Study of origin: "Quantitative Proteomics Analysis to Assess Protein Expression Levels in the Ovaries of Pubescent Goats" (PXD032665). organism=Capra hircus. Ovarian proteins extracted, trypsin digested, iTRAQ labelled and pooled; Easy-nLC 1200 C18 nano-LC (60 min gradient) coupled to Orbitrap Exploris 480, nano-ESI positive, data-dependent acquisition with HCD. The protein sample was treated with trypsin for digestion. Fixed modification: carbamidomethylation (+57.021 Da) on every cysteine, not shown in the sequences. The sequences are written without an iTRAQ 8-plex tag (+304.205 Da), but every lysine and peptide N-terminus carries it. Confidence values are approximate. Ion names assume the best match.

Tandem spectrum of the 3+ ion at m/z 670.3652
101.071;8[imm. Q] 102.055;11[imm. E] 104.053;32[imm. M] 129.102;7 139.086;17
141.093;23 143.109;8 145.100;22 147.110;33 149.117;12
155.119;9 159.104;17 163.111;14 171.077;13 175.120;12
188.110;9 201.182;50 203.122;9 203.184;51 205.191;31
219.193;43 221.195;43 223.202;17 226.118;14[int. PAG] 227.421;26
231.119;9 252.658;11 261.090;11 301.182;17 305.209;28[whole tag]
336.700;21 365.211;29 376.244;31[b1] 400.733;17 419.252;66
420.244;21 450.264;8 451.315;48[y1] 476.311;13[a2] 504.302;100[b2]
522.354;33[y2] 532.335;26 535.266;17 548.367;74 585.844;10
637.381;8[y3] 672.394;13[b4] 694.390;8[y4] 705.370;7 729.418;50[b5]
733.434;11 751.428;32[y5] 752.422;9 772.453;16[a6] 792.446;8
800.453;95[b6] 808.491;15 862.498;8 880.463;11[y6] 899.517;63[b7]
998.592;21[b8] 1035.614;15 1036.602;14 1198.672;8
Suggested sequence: AQPAGAVVMEGGN(+0.98)AK
Certainty: 0.99
Modified residues: deamidation on N13 | Calculated mass: 2008.0873 Da | Mass error: -6.7 ppm | Bonds covered: 13 of 14 | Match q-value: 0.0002 | Observed mass: 2008.074 Da